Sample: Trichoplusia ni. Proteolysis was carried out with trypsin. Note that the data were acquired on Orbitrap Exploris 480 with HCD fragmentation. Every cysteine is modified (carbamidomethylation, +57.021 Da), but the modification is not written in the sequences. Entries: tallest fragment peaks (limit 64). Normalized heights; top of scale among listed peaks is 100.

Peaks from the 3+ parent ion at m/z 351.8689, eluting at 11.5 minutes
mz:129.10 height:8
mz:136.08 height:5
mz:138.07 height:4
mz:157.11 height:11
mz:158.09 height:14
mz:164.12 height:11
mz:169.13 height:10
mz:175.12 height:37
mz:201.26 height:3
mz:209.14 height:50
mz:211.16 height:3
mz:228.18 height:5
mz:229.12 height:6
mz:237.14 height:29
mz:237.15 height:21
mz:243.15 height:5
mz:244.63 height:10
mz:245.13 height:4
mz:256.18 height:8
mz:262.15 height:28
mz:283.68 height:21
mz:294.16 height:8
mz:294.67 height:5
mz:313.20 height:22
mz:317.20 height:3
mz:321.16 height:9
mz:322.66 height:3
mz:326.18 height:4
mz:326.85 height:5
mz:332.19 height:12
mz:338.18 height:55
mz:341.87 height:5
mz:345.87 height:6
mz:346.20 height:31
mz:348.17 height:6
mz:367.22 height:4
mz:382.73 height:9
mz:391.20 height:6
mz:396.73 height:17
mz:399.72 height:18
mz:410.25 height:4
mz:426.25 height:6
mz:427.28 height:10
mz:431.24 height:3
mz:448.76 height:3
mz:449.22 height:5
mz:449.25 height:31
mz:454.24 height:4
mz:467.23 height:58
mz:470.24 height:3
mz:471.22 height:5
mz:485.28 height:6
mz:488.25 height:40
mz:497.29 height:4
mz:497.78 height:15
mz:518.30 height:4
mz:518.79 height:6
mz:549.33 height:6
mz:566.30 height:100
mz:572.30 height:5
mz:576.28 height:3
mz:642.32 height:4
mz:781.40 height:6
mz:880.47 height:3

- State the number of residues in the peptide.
  A total of 9 residues.

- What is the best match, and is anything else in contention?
  RVGPRPESR, probability 0.99

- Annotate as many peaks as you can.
  y1	175.12
y2	262.15
y3	391.20
y4	488.25
y4^2	244.63
y7^2	399.72
y8^2	449.25
b2	256.18
b3	313.20
b4	410.25
b5^2	283.68
b7^2	396.73
y1-H2O	157.11
y1-NH3	158.09
y2-NH3	245.13
y4-H2O	470.24
y4-NH3	471.22
y7-NH3	781.40
y8-NH3	880.47
b5-NH3	549.33
b8-H2O^2	431.24
a2	228.18
parent-H2O^3	345.87
parent-NH3^3	346.20